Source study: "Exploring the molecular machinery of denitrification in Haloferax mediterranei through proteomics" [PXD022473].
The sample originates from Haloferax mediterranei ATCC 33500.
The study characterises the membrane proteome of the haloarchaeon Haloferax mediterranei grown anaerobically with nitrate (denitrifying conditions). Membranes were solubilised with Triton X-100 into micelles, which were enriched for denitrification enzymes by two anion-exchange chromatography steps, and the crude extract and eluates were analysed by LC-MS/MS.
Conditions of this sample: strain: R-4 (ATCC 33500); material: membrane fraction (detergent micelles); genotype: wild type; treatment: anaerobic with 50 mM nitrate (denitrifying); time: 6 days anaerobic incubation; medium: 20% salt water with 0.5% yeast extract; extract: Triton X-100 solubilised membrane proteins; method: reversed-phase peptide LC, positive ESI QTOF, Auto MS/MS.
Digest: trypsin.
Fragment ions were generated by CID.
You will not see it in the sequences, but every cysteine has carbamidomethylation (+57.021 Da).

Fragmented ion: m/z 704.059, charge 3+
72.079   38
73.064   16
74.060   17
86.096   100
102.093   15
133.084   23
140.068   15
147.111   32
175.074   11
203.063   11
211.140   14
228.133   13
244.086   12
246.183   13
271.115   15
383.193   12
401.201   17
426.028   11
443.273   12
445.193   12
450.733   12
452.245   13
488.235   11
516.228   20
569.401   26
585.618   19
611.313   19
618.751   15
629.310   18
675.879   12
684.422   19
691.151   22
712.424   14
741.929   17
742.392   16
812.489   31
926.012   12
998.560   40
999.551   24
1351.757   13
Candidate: DSLEAILGTLVDAGADPLLVK [99%]
Chemical formula: C94H160N22O32 | Monoisotopic mass: 2109.1569 Da | Bond coverage: 11 of 20 | Protein match: Dihydroorotate dehydrogenase (quinone) (pyrD, I3R8P0) | Observed mass: 2109.155 Da
What each peak is: 72.079 [immonium V]; 74.060 [y1++]; 86.096 [immonium L/I]; 147.111 [y1+]; 175.074 [a2+]; 203.063 [b2+]; 246.183 [y2+]; 401.201 [int. SLEA]; 445.193 [b4+]; 488.235 [a5+]; 516.228 [b5+]; 569.401 [y5+]; 611.313 [b6-H2O+]; 629.310 [b6+]; 675.879 [y14-H2O++]; 684.422 [y6+]; 742.392 [b7+]; 812.489 [y8+]; 998.560 [y10+]; 1351.757 [y14-NH3+]